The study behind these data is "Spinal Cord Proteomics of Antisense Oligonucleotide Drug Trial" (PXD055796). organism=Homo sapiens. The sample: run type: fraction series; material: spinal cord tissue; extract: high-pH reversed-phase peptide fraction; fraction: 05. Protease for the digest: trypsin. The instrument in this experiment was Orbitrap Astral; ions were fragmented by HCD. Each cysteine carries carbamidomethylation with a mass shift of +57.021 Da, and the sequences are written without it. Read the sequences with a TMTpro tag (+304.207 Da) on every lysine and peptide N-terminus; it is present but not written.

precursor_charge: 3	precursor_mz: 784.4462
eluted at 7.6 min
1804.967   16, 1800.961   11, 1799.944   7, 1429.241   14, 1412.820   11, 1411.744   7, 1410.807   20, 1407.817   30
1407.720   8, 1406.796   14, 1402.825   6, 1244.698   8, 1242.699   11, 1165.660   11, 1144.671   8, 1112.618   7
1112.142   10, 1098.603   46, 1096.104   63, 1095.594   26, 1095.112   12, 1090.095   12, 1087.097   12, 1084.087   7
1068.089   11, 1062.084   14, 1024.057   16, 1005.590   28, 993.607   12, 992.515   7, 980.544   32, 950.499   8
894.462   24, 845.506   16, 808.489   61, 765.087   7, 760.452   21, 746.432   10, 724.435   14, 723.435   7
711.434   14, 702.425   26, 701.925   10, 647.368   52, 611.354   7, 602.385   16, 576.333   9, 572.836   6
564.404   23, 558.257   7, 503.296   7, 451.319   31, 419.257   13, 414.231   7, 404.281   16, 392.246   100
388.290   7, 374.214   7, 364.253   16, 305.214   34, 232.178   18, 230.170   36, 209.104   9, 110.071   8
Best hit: SPLTMDQIRPNTELK
Probability correct: 90%
PTMs: only the fixed ones
Molecular formula: C90[13C]14H177N23[15N]4O31S
Intensity explained: 30%
Cleavages seen: 6 of 14
Protein: Ubiquitin conjugation factor E4 A (UBE4A, Q14139)
Observed mass: 2350.317 Da
Ions assigned: 305.21 whole tag; 364.25 a1; 392.25 b1; 451.32 y1; 503.30 y6++; 558.26 PLTMD internal; 564.40 y2; 572.84 y7-NH3++; 602.39 b3; 701.93 y9++; 894.46 b13++; 980.54 y14++; 1005.59 y6; 1144.67 y7-NH3; 1402.83 y9